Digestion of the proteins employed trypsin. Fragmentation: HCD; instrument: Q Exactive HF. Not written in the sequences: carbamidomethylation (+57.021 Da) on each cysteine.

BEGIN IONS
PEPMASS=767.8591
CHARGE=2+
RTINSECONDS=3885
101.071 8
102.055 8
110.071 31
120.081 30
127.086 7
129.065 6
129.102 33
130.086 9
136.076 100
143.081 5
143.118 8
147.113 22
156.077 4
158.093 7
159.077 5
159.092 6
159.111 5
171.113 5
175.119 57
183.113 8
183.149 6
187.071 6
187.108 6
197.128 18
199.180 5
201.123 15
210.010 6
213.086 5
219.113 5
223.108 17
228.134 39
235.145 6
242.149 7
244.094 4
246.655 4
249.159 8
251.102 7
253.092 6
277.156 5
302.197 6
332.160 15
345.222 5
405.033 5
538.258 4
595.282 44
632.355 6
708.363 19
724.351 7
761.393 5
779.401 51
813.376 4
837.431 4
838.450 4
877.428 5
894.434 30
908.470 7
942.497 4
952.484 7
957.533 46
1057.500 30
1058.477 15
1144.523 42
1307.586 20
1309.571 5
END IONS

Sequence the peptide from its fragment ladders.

Precursor at m/z 767.8591 and 2+, hence neutral mass 1533.704 Da.

y series, C-terminal residue first, counted from water plus a proton (19.018):
y1 175.119: +156.101 = R
y? 538.258: +363.139 = an unread stretch
y? 595.282: +57.024 = G
y? 708.363: +113.081 = L/I
y? 779.401: +71.038 = A
y? 894.434: +115.033 = D
y? 1057.500: +163.066 = Y
y? 1144.523: +87.023 = S
y? 1307.586: +163.063 = Y
Gap from the last y ion to MH+: 227.12 = tentatively A + R, or L/I + N, or Q + V, order unknown

Starting from a proton (1.007), the b series reads from the N-terminus:
b? 129.065: +128.058 = tentatively Q, or A + G, order unknown
b? 228.134: +99.069 = V

These singly charged ions give only part of the sequence: [128.058]VYSYDALG[363.139]R. I and L are not distinguished.

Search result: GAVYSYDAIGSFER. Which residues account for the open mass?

GA accounts for the 128.058 gap (calc. 128.059).
SFE accounts for the 363.139 gap (calc. 363.143).
Its calculated mass is 1533.710 Da, and the precursor gives 1533.704.

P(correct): 99%
Identified fragments: 101.071 a2+, 102.055 imm. E, 120.081 imm. F, 129.065 b2+, 136.076 imm. Y, 143.118 int AV-CO, 158.093 y1-NH3+, 159.077 int DA-CO, 171.113 int AV, 175.119 y1+, 187.071 int DA, 223.108 int YS-CO, 228.134 b3+, 242.149 int AIG, 251.102 int YS, 538.258 y4+, 595.282 y5+, 708.363 y6+, 761.393 y7-H2O+, 779.401 y7+, 894.434 y8+, 1057.500 y9+, 1144.523 y10+, 1307.586 y11+